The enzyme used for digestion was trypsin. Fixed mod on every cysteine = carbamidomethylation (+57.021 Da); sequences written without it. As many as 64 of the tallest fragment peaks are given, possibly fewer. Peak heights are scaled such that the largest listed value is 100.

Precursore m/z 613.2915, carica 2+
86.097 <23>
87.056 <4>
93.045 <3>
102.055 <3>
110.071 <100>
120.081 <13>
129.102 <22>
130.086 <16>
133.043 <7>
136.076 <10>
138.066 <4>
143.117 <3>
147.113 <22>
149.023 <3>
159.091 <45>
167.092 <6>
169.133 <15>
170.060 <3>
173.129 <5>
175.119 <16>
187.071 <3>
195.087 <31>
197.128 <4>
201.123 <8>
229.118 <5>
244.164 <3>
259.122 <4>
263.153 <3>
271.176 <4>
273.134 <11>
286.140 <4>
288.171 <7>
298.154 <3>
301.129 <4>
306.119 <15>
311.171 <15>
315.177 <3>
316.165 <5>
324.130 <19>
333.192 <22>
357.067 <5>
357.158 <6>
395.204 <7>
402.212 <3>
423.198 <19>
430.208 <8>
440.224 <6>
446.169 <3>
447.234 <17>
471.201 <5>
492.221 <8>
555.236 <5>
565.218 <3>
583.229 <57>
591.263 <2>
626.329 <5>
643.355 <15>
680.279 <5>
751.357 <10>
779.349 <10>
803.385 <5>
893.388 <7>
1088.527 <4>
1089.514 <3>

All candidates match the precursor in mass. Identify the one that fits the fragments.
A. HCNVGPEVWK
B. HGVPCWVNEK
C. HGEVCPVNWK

The peptide is HGEVCPVNWK (C). Matches among the b and y ions: 4 for A, 3 for B and 13 for C.

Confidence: almost certain, 99%
Assignments: 87.06 immonium N, 102.06 immonium E, 110.07 immonium H, 129.10 y1-H2O, 130.09 y1-NH3, 133.04 immonium C(cam), 147.11 y1, 159.09 immonium W, 167.09 a2, 169.13 internal PV-CO, 187.07 internal GE, 195.09 b2, 197.13 internal PV, 201.12 internal EV-CO, 229.12 internal EV, 273.13 internal NW-CO, 286.14 internal GEV, 301.13 internal NW, 306.12 b3-H2O, 311.17 internal PVN, 316.17 y2-NH3, 324.13 b3, 333.19 y2, 357.16 internal VCP, 395.20 a4, 423.20 b4, 430.21 y3-NH3, 446.17 internal GEVC, 447.23 y3, 471.20 internal CPVN, 555.24 a5, 565.22 b5-H2O, 583.23 b5, 626.33 y5-NH3, 643.36 y5, 680.28 b6, 751.36 a7, 779.35 b7, 803.39 y6, 893.39 b8, 1088.53 y9